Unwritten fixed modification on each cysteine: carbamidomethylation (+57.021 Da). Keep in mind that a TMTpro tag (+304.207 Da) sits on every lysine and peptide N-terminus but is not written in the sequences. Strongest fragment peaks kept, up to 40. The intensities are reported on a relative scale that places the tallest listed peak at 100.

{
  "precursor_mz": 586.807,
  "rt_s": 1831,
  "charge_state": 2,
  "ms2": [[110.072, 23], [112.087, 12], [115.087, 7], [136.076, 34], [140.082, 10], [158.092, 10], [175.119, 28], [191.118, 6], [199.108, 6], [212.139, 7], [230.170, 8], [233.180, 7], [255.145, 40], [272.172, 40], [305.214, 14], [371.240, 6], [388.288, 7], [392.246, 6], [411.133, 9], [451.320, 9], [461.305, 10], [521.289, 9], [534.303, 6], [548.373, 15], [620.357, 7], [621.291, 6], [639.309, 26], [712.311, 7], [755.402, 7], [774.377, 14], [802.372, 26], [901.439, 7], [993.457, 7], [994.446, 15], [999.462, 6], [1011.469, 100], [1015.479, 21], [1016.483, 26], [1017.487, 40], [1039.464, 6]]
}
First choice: SCSYVPR - 99%
PTMs: only the fixed ones; Elemental formula: C44[13C]7H82N12[15N]2O15S; Theoretical neutral mass: 1171.5980 Da; Matched intensity: 43%; Backbone bonds with an ion: 5 of 6; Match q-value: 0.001; Species: Homo sapiens; Observed mass: 1171.599 Da; Termini: one end was not made by the enzyme; Residues the ladder does not order: C2-S3
Fragment matches: {"immonium R-NH3": 112.087, "immonium Y": 136.076, "y1-NH3": 158.092, "y1": 175.119, "y2-NH3": 255.145, "y2": 272.172, "intact tag": 305.214, "y3": 371.240, "b1": 392.246, "internal CSY": 411.133, "y4": 534.303, "b3": 639.309, "a4": 774.377, "b4": 802.372, "b5": 901.439}

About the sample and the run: The biological source of the sample is Homo sapiens. For digestion, trypsin was used. Instrument: Q Exactive (fragmentation by HCD).